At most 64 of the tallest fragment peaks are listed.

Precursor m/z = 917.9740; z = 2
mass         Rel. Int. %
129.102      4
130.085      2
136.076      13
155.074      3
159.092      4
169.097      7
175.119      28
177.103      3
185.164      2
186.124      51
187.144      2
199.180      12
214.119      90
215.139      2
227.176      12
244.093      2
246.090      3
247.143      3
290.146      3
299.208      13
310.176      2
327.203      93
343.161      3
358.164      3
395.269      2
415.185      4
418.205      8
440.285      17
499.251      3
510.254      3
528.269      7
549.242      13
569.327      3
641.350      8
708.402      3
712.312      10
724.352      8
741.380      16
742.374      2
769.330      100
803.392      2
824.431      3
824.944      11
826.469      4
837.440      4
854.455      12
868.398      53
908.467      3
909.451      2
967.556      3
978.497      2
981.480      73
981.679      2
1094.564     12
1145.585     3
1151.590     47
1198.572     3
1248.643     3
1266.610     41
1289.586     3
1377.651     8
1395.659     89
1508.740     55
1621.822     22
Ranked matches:
1. NVLIEDGILVGYMQDR (0.99)
Mods: none
Elemental formula: C80H131N21O26S
Intensity explained: 90%
Bonds covered: 14 of 15
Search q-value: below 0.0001
Protein match: Metalloprotease TldD (Pden_4322, A1BA42)
Position in protein: 318-333
Neutral mass: 1833.933 Da
Stretches of unproven order: N1-V2
Peak identities:
175.119,y1
290.146,y2
418.205,y3
549.242,y4
712.312,y5
769.330,y6
868.398,y7
981.480,y8
1094.564,y9
1151.590,y10
1266.610,y11
1395.659,y12
1508.740,y13
1621.822,y14
214.119,b2
327.203,b3
440.285,b4
569.327,b5
741.380,b7
854.455,b8
967.556,b9
1377.651,y12-H2O
310.176,b3-NH3
724.352,b7-NH3
837.440,b8-NH3
186.124,a2
299.208,a3
826.469,a8
909.451,precursor-NH3²⁺
199.180,internal LI-CO
227.176,internal LI
244.093,internal QD
415.185,internal IEDG
136.076,imm. Y

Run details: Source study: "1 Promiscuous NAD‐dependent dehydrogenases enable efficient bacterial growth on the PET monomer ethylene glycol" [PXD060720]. This one is from Paracoccus denitrificans SD1. Sample conditions: material: cells. Protein cleavage by trypsin. Fragmentation was carried out by HCD, with Orbitrap Exploris 480 as the instrument.